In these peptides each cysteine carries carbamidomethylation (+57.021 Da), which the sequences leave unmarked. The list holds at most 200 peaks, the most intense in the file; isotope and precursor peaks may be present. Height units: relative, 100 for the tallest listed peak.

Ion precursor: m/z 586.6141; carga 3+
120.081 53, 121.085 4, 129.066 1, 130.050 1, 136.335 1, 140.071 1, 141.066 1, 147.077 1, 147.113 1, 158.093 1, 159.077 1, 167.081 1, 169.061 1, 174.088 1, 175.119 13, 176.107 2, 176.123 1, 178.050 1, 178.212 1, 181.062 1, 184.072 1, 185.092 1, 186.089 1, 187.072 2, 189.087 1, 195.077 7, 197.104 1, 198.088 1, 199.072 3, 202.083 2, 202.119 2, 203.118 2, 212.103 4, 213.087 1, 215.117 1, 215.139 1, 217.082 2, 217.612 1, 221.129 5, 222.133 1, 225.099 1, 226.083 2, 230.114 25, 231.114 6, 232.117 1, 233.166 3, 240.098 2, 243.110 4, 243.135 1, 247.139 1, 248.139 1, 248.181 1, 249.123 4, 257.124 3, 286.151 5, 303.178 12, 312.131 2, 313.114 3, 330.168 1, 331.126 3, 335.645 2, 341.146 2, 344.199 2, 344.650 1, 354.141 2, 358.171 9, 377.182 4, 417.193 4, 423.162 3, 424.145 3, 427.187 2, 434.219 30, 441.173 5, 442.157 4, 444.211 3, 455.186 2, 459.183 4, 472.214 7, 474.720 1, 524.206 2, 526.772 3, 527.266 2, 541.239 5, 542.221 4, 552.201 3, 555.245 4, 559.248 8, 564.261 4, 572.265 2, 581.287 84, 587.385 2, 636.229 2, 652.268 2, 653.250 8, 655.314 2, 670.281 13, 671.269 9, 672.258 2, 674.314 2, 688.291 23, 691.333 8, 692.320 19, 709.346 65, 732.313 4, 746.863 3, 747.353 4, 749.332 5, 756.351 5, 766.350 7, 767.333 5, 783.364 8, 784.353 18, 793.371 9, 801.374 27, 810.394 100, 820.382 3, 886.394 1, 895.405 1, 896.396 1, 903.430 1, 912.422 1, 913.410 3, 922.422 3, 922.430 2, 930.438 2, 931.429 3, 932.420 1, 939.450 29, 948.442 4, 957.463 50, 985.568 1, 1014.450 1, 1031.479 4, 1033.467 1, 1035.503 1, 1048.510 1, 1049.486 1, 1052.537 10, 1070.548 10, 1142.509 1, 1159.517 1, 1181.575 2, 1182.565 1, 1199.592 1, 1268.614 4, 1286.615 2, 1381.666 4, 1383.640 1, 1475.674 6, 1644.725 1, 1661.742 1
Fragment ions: 175.12 = y1 +R, 303.18 = y2 +Q, 434.22 = y3 +M, 217.61 = y3(2+), 581.29 = y4 +F, 709.35 = y5 +Q, 810.39 = y6 +T, 957.46 = y7 +F, 1070.55 = y8 +L, 1199.59 = y9 +E, 1286.62 = y10 +S, 230.11 = b2 +TQ, 358.17 = b3 +Q, 472.21 = b4 +N, 559.25 = b5 +S, 688.29 = b6 +E, 801.37 = b7 +L, 948.44 = b8 +F, 1049.49 = b9 +T, 158.09 = y1-NH3, 286.15 = y2-NH3, 417.19 = y3-NH3, 564.26 = y4-NH3, 692.32 = y5-NH3, 793.37 = y6-NH3, 939.45 = y7-H2O, 1052.54 = y8-H2O, 526.77 = y8-H2O(2+), 527.27 = y8-NH3(2+), 1181.58 = y9-H2O, 1268.61 = y10-H2O, 1383.64 = y11-NH3, 756.35 = y12-NH3(2+), 820.38 = y13-NH3(2+), 212.10 = b2-H2O, 213.09 = b2-NH3, 341.15 = b3-NH3, 455.19 = b4-NH3, 541.24 = b5-H2O, 542.22 = b5-NH3, 670.28 = b6-H2O, 671.27 = b6-NH3, 783.36 = b7-H2O, 784.35 = b7-NH3, 930.44 = b8-H2O, 1031.48 = b9-H2O, 202.12 = a2, 174.09 = NS-CO internal, 184.07 = NS-H2O internal, 189.09 = SE-CO internal, 199.07 = SE-H2O internal, 202.08 = NS internal, 215.14 = EL-CO internal, 217.08 = SE internal, 221.13 = FT-CO internal, 231.11 = FT-H2O internal, 243.11 = QN internal, 243.14 = EL internal, 249.12 = FT internal, 257.12 = QQ internal, 313.11 = NSE-H2O internal, 330.17 = SEL internal, 331.13 = NSE internal, 377.18 = FTQ internal, 444.21 = NSEL internal, 459.18 = QNSE internal, 120.08 = Imm-F, 121.09 = Imm-F 13C, 176.12 = y1 13C, 222.13 = FT-CO internal 13C, 232.12 = FT-H2O internal 13C
Best hit: TQQNSELFTQFMQR, probability 98%
Theoretical neutral mass: 1756.8203 Da | Mass error: +0.1 ppm | Explained intensity: 83% | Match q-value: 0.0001 | Observed mass: 1756.820 Da | Order taken from the database: T1-Q2

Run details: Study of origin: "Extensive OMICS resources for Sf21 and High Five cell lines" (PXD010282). Organisms in this study: Spodoptera frugiperda and Trichoplusia ni. Experimental condition: strain: High Five; material: cells; extract: tryptic peptides, high pH reversed-phase prefractionated; method: MaxQuant Andromeda peak list, HCD FTMS. The proteins had been digested by trypsin. Processing: isotope clusters collapsed and converted to charge 1; other peaks left as measured.